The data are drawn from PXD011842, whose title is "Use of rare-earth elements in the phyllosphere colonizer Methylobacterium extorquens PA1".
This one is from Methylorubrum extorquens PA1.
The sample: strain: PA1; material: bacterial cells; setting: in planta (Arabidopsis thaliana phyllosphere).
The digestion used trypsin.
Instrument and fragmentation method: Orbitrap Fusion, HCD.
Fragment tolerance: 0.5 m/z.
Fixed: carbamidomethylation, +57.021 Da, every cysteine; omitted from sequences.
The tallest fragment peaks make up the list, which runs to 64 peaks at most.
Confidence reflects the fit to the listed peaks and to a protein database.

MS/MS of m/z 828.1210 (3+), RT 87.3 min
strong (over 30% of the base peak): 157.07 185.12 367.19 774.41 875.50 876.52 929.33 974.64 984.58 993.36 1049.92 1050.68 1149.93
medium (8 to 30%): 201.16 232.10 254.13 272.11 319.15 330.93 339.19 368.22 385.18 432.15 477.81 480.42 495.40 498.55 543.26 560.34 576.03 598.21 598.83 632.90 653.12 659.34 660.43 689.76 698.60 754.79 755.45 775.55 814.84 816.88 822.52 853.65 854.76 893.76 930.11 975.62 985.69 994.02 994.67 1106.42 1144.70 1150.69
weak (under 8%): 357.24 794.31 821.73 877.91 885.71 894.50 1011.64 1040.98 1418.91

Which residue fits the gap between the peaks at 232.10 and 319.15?
The residue matching the gap of 87.05 is serine (S), residue mass 87.03.

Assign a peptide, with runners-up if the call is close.
1. ALSILQARPDICGLVTDVQLSGR	99%

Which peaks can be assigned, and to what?
y19++ 1049.92, y8 875.50, y17++ 929.33, y18++ 993.36, y21++ 1149.93, y8 isotope 876.52, b2 185.12, b4-H2O 367.19, y9 974.64, y1-H2O or a2 157.07, y7 774.41, b3-H2O 254.13, y4 432.15, b13++ 698.60, y6 659.34, y16++ 893.76, b8 853.65, b3 272.11, y9 isotope 975.62, b4 385.18, y5 560.34, y11 1144.70, y20++ 1106.42, y6 isotope 660.43, b4-H2O isotope 368.22, b8 isotope 854.76, y3 319.15, y12++ 653.12, y2 232.10, y7 isotope 775.55, b14++ 754.79, y5-NH3 543.26, a4 357.24

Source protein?
Response regulator (BK022_14605, A0A1S1P836), residues 50 to 72.